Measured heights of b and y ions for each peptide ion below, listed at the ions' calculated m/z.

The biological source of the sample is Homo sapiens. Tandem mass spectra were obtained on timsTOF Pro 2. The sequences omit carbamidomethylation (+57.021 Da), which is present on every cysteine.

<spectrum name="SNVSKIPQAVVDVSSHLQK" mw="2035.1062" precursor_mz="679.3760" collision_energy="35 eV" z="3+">
<productMz>301.151 388.255 463.259 506.775 516.278 619.841 629.362 699.378 704.383 756.407 798.447 854.473 913.474 925.510 1012.542 1024.579 1238.674 1407.759</productMz>
<int>62.5 67.9 89.3 82.1 17.9 91.1 37.5 50.0 50.0 23.2 100.0 19.6 39.3 60.7 19.6 17.9 46.4 17.9</int>
<ion>"b3" "y3" "b9++" "y9++" "b5" "b12++" "b6" "y6" "y13++" "b15++" "y7" "b8" "y8" "b9" "y9" "b10" "b12" "y13"</ion>
</spectrum>

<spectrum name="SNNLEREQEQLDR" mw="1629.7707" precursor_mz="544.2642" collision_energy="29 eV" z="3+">
<productMz>316.125 422.201 486.231 537.270 660.331 917.432</productMz>
<int>86.8 30.9 48.5 17.7 72.1 100.0</int>
<ion>"b3" "b7++" "b8++" "y8++" "y5" "y7"</ion>
</spectrum>

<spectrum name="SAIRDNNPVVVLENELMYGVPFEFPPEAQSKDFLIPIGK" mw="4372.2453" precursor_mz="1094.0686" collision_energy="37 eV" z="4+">
<productMz>414.271 527.355 533.786 583.320 639.862 704.383 761.405 771.374 771.930 825.926 882.468 947.988 1029.520 1058.031 1066.564 1080.572 1107.565 1130.107 1158.617 1165.632 1240.149 1278.716 1305.669 1362.211 1367.681</productMz>
<int>23.2 48.8 36.8 100.0 41.6 46.4 35.2 28.8 32.0 36.0 66.4 42.4 8.0 36.8 8.8 31.2 28.0 8.0 57.6 59.2 41.6 9.6 21.6 41.6 8.0</int>
<ion>"y4" "y5" "b10++" "b11++" "b12++" "b13++" "b14++" "b7" "y14++" "b15++" "b16++" "b17++" "b18++" "b19++" "b10" "y19++" "b20++" "y20++" "y21++" "b11" "y22++" "b12" "y23++" "y24++" "b24++"</ion>
</spectrum>

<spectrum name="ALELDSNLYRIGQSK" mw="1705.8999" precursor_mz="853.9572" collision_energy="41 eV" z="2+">
<productMz>185.128 234.145 314.171 362.203 419.225 427.255 532.309 542.282 629.314 688.410 743.357 851.473 856.441 964.557 1078.600 1165.632 1175.605 1280.659 1288.690 1345.711 1393.743 1473.770 1522.786 1560.802</productMz>
<int>52.6 25.6 34.6 15.4 35.9 57.7 30.8 57.7 29.5 100.0 59.0 29.5 32.1 29.5 39.7 53.9 14.1 57.7 43.6 51.3 28.2 43.6 16.7 61.5</int>
<ion>"b2" "y2" "b3" "y3" "y4" "b4" "y5" "b5" "b6" "y6" "b7" "y7" "b8" "y8" "y9" "y10" "b10" "y11" "b11" "b12" "y12" "b13" "y13" "b14"</ion>
</spectrum>

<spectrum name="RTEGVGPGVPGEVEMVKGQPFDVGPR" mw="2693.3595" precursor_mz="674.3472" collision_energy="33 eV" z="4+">
<productMz>428.262 550.796 600.310 600.330 665.850 754.384 779.906 787.410 853.453 861.946 921.464 972.490 1048.036</productMz>
<int>36.2 65.2 36.2 63.8 47.8 79.7 14.5 43.5 34.8 31.9 34.8 100.0 34.8</int>
<ion>"y4" "y10++" "b6" "y11++" "y12++" "b8" "y14++" "y7" "b9" "b17++" "y17++" "y9" "y20++"</ion>
</spectrum>

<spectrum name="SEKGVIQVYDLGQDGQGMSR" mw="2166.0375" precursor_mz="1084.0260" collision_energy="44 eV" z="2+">
<productMz>402.198 450.213 614.351 635.293 742.409 841.478 878.378 935.400 1048.484 1326.574 1417.732 1425.643</productMz>
<int>78.3 63.0 54.3 21.7 52.2 56.5 76.1 73.9 50.0 100.0 58.7 78.3</int>
<ion>"b4" "y4" "b6" "y6" "b7" "b8" "y8" "y9" "y10" "y12" "b13" "y13"</ion>
</spectrum>

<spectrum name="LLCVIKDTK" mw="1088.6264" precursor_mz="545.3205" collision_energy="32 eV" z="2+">
<productMz>227.175 248.160 363.187 387.206 486.274 491.282 604.366 703.435 842.480 863.466 976.550</productMz>
<int>22.8 32.4 50.0 100.0 36.8 94.7 71.0 73.7 31.6 50.9 40.4</int>
<ion>"b2" "y2" "y3" "b3" "b4" "y4" "y5" "y6" "b7" "y7" "y8"</ion>
</spectrum>

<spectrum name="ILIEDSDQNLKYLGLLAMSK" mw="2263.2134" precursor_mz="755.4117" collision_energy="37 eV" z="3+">
<productMz>227.175 234.145 340.259 365.185 436.222 549.307 584.329 675.894 719.412 739.924 832.496 840.953 914.447 962.988 1019.530 1141.573</productMz>
<int>100.0 56.2 42.7 15.6 72.9 24.0 11.5 10.4 24.0 24.0 28.1 62.5 29.2 40.6 11.5 12.5</int>
<ion>"b2" "y2" "b3" "y3" "y4" "y5" "b5" "y12++" "y7" "y13++" "y8" "y15++" "b8" "y17++" "y18++" "b10"</ion>
</spectrum>

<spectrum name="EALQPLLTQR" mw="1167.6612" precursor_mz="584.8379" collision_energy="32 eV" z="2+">
<productMz>201.087 314.171 404.225 442.230 517.309 630.393 652.366 727.446 855.505 968.589</productMz>
<int>50.5 6.0 23.1 18.1 38.5 19.8 14.3 100.0 14.3 13.2</int>
<ion>"b2" "b3" "y3" "b4" "y4" "y5" "b6" "y6" "y7" "y8"</ion>
</spectrum>

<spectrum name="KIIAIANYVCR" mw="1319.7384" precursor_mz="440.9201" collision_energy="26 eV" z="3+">
<productMz>335.150 355.270 426.307 434.218 539.392 597.281 610.429 711.324 724.472 782.361 887.535 966.483</productMz>
<int>100.0 14.8 46.1 94.7 52.7 45.0 30.2 65.7 13.0 20.1 11.8 34.9</int>
<ion>"y2" "b3" "b4" "y3" "b5" "y4" "b6" "y5" "b7" "y6" "b8" "y8"</ion>
</spectrum>

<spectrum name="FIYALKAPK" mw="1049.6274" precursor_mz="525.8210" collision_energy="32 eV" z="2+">
<productMz>244.166 261.160 315.203 424.223 443.298 627.419 790.482 903.566</productMz>
<int>39.4 50.0 62.1 100.0 69.7 63.6 69.7 22.7</int>
<ion>"y2" "b2" "y3" "b3" "y4" "y6" "y7" "y8"</ion>
</spectrum>

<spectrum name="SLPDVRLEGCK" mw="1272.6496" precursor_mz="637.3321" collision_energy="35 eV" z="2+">
<productMz>307.143 364.165 493.208 606.292 762.393 781.457 861.461 910.499 967.521 976.488 1073.541</productMz>
<int>14.3 78.6 30.0 65.7 31.4 15.7 100.0 78.6 14.3 28.6 74.3</int>
<ion>"y2" "y3" "y4" "y5" "y6" "b7" "y7" "b8" "b9" "y8" "y9"</ion>
</spectrum>

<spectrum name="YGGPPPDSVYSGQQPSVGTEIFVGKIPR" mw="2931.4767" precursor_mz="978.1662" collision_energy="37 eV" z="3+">
<productMz>278.114 375.166 465.300 472.219 513.351 569.272 570.372 608.856 658.390 684.299 750.433 816.509 870.399 878.491 950.518 1032.050 1033.463 1081.584 1125.100 1231.140 1279.666 1315.773 1331.163</productMz>
<int>35.9 89.1 89.1 56.2 73.4 82.8 32.8 18.8 100.0 50.0 15.6 23.4 100.0 15.6 17.2 84.4 60.9 40.6 32.8 37.5 20.3 15.6 35.9</int>
<ion>"b3" "b4" "y8++" "b5" "y4" "b6" "y5" "y11++" "y12++" "b7" "y14++" "y7" "b9" "y16++" "y18++" "y19++" "b10" "y20++" "y21++" "y23++" "y24++" "y12" "b26++"</ion>
</spectrum>